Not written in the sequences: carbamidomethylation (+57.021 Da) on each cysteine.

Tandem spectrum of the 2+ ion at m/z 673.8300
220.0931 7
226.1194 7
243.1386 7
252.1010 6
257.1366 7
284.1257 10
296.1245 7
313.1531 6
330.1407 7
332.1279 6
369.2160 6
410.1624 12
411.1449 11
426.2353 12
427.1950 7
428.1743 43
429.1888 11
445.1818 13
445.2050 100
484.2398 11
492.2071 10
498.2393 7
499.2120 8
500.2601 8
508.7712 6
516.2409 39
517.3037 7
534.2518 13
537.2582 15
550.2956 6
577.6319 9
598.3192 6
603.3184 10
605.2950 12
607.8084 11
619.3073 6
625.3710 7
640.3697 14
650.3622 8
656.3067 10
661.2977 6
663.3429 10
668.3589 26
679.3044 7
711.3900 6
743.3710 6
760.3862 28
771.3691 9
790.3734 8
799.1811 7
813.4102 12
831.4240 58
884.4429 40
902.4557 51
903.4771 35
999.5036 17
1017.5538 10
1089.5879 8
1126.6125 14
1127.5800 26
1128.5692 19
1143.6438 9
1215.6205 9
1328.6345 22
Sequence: APSIGELYAPQSN [confident]
Modified residues: none
Formula: C59H91N15O21
Precursor error: -4.4 ppm
Explained intensity: 55%
Backbone bonds with an ion: 7 of 12
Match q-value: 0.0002
Protein's organism: Caulobacter vibrioides
Measured neutral mass: 1345.645 Da
Order not fixed by the main ion series: A1-I4, E6-L7, S12-N13
Fragment annotation:
y2 220.0931
y4 445.2050
y5 516.2409
y6 679.3044
b4 369.2160
b5 426.2353
b7 668.3589
b8 831.4240
b9 902.4557
b10 999.5036
b11 1127.5800
y3-H2O 330.1407
y4-H2O 427.1950
y4-NH3 428.1743
y5-NH3 499.2120
y6-H2O 661.2977
b6-H2O 537.2582
b8-H2O 813.4102
b9-H2O 884.4429
a7 640.3697
internal-PQ 226.1194
internal-PQS 313.1531
internal-PSIGE 484.2398

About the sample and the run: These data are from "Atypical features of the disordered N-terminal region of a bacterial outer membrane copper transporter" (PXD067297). Sample: Caulobacter vibrioides NA1000. Experimental condition: strain: NA1000; medium: PYE. Enzyme: trypsin. The peptides were measured on timsTOF Pro.